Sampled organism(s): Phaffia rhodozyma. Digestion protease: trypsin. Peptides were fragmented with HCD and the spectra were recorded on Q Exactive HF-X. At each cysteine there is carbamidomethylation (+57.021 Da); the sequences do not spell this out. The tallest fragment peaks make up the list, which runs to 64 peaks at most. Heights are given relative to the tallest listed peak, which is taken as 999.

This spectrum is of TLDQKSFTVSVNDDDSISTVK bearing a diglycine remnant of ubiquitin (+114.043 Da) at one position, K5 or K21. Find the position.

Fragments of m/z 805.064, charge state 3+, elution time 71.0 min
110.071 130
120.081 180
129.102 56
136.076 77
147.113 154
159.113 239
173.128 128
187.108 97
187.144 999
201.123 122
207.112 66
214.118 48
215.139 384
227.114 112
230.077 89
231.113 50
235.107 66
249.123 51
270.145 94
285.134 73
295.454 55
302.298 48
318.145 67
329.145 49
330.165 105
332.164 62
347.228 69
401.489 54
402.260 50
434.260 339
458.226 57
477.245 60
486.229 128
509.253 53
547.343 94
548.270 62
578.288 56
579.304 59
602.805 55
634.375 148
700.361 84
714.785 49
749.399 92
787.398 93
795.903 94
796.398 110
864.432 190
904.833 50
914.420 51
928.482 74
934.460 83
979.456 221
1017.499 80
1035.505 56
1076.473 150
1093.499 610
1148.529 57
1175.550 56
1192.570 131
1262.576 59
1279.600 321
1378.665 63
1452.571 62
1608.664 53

Localized to K5: TLDQK(gg)SFTVSVNDDDSISTVK. A modification at K5 accounts for y4 at 434.260, y9 at 979.456 and y12 at 1279.600, whereas one at K21 does not.

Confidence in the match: confident
Peak assignments:
120.08  immonium F
129.10  y1-H2O
147.11  y1
159.11  int. VS-CO
173.13  int. TV-CO
187.11  int. VS
187.14  a2
201.12  int. TV
207.11  int. SF-CO
214.12  int. VN
215.14  b2
230.08  int. ND
231.11  int. FT-H2O
235.11  int. SF
249.12  int. FT
329.15  int. VND
330.17  b3
347.23  y3
434.26  y4
458.23  b4
477.25  int. K(gg)SF
486.23  int. DQK(gg)
509.25  b8-H2O++
547.34  y5
578.29  int. K(gg)SFT
634.38  y6
700.36  b5
749.40  y7
787.40  b6
864.43  y8
934.46  b7
979.46  y9
1017.50  b8-H2O
1035.51  b8
1076.47  y10-NH3
1093.50  y10
1175.55  y11-NH3
1192.57  y11
1262.58  y12-NH3
1279.60  y12
1378.67  y13